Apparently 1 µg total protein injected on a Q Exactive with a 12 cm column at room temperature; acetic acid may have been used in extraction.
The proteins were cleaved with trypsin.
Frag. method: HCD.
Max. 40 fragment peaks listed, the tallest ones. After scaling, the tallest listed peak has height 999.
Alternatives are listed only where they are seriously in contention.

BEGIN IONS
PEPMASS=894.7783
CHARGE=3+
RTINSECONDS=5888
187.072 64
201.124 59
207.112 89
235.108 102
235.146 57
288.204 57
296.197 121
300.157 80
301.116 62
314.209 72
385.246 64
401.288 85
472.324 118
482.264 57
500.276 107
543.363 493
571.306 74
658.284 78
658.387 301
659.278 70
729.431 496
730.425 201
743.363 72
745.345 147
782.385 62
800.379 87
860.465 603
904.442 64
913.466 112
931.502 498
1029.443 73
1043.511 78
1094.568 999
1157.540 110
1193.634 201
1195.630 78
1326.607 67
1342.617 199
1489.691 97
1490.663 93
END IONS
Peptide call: LSLADAGDGLEDANFVYAMADAAILR
Confidence in the match: 0.99
Formula: C117H184N30O40S
Error: +4.6 ppm
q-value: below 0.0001
Observed mass: 2681.313 Da
Annotation: 1094.57 is y10, 860.47 is y8, 931.50 is y9, 729.43 is y7, 543.36 is y5, 658.39 is y6, 1193.63 is y11, 1342.62 is b14, 296.20 is b3-H2O, 472.32 is y4, 913.47 is b10, 1157.54 is b12, 500.28 is b5, 235.11 is int(YA), 1489.69 is b15, 207.11 is int(YA-CO), 800.38 is b9, 401.29 is y3, 300.16 is int(LAD), 571.31 is b6, 743.36 is b8, 314.21 is b3, 385.25 is b4, 187.07 is int(AD), 301.12 is int(DAN), 201.12 is b2, 288.20 is y2, 482.26 is b5-H2O